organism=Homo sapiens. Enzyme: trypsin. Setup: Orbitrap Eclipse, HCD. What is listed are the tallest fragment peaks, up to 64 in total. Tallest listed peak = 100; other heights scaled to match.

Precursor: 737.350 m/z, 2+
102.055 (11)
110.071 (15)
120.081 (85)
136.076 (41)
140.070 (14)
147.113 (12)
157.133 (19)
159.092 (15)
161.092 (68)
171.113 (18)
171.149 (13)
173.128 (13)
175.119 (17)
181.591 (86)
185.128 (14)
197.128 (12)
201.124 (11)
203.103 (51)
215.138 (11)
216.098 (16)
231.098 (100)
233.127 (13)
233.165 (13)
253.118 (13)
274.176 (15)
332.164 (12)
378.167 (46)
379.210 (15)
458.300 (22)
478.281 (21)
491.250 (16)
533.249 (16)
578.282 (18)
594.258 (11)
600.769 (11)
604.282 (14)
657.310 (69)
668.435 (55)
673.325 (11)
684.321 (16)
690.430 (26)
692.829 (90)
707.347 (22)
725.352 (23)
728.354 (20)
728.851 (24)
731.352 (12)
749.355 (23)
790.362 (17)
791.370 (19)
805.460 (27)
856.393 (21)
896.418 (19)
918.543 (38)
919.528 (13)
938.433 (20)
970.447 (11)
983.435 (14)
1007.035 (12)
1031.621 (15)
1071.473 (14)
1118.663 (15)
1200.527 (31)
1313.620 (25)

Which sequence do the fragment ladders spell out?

Precursor m/z 737.350 at 2+ works out to 1472.685 Da neutral mass.

y series, C-terminal residue first, counted from water plus a proton (19.018):
y2 161.092: +142.074 = a gap consistent with A + A
y3 274.176: +113.084 = L/I
y 749.355: +475.179 = an unread stretch
y 896.418: +147.063 = F
The gap from the last y ion to the whole peptide (MH+) is 577.27, which corresponds to an unread stretch

b ladder (N-terminus first), start = proton (1.007):
b2 231.098: +230.091 = a gap, perhaps E + T, or M + V
b3 378.167: +147.069 = F
b4 491.250: +113.083 = L/I
b5 578.282: +87.032 = S
b6 725.352: +147.070 = F
b7 856.393: +131.041 = M
b8 970.447: +114.054 = N
b10 1200.527: +230.080 = a gap, perhaps E + T
b11 1313.620: +113.093 = L/I
Subtract the last b ion from the whole peptide (MH+, less water): 142.06 = a gap consistent with A + A

That gives <230.091>FLSFMN<230.080>L<142.074>; these steps do not settle the rest. L = Leu or Ile.

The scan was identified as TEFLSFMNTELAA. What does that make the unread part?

Gap 230.091 -> TE (230.090)
Gap 230.080 -> TE (230.090)
Gap 142.074 -> AA (142.074)
Calculated mass 1472.686 Da; observed 1472.685 Da.

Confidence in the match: 99%
Peak assignments: 161.092: y2; 274.176: y3; 749.355: y7; 896.418: y8; 231.098: b2; 378.167: b3; 491.250: b4; 578.282: b5; 725.352: b6; 856.393: b7; 970.447: b8; 1071.473: b9; 1200.527: b10; 1313.620: b11; 707.347: b6-18; 203.103: a2; 728.354: parent-18^2; 157.133: internal LA-28; 173.128: internal LS-28; 185.128: internal LA; 201.124: internal LS; 216.098: internal NT; 102.055: immonium E; 120.081: immonium F; 728.851: parent-18^2 iso1